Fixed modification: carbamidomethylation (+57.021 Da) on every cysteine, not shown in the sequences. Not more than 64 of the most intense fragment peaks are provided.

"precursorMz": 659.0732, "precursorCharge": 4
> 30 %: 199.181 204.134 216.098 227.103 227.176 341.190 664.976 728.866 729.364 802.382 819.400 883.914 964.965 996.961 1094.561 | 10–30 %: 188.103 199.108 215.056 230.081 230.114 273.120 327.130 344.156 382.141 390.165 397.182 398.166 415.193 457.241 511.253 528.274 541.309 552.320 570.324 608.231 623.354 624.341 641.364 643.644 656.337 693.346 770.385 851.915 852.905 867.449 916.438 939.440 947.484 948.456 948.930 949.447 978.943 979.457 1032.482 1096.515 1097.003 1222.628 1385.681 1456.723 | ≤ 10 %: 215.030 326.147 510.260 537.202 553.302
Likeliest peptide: LINTGAAPEYM[+15.9949]AYQFKYDTVHGK (0.99)
PTMs: oxidation on M11; Error: +0.2 ppm; Bonds covered: 15 of 22; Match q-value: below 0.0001; Organism: Ectocarpus siliculosus; Measured neutral mass: 2632.264 Da
Marked peaks:
188.103,int. NT-CO
199.108,int. PE-CO
199.181,a2
204.134,y2
216.098,int. NT
227.103,int. PE
227.176,b2
230.114,int. TGA
273.120,int. NTG
341.190,y3
344.156,int. NTGA
382.141,int. YM[+15.9949]A
390.165,int. PEY
537.202,int. PEYM[+15.9949]
541.309,y5
552.320,b6-H2O
553.302,b6-NH3
570.324,b6
623.354,b7-H2O
624.341,b7-NH3
641.364,b7
656.337,y6
664.976,y16+++
693.346,y11++
728.866,y12++
729.364,y12++ 13C
770.385,y13-CH4SO++
802.382,y13++
819.400,y7
851.915,y14-CH4SO++
867.449,b9
883.914,y14++
964.965,y16-CH4SO++
996.961,y16++
1032.482,y17++
1094.561,y9
1096.515,y19++
1222.628,y10
1385.681,y11
1456.723,y12

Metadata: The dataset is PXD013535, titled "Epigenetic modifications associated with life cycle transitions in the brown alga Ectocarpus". The sample was obtained from Ectocarpus siliculosus. Digested with trypsin. The fragmentation method was HCD, and the measurements were made on Q Exactive HF-X.